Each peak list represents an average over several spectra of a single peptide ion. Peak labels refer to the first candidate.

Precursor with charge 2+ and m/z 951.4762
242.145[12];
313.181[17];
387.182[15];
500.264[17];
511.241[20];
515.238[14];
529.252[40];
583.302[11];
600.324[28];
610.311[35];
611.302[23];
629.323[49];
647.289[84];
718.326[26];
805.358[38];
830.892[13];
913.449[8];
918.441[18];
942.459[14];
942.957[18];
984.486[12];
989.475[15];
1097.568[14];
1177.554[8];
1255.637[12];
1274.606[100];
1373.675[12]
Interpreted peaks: 242.15 = b2, 313.18 = b3, 387.18 = ASEV internal, 511.24 = b5-18, 529.25 = b5, 610.31 = b6-18, 647.29 = y6, 718.33 = y7, 805.36 = y8, 830.89 = y17(2+), 913.45 = b9, 918.44 = y9, 942.46 = prec-18(2+), 942.96 = prec-17(2+), 984.49 = b10, 989.48 = y10, 1097.57 = b11, 1177.55 = y12, 1255.64 = b13, 1274.61 = y13, 1373.68 = y14
Candidate: LQASEVPSTALSAPSDSNK
Probability correct: 99%
Modifications: none; Formula: C79H132N22O32; Cleavages seen: 10 of 18; Stretches of unproven order: L1-Q2, S4-E5, S8-T9, P14-K19

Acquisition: The sample under study is from Zea mays. The technique used to fragment the peptides was CID.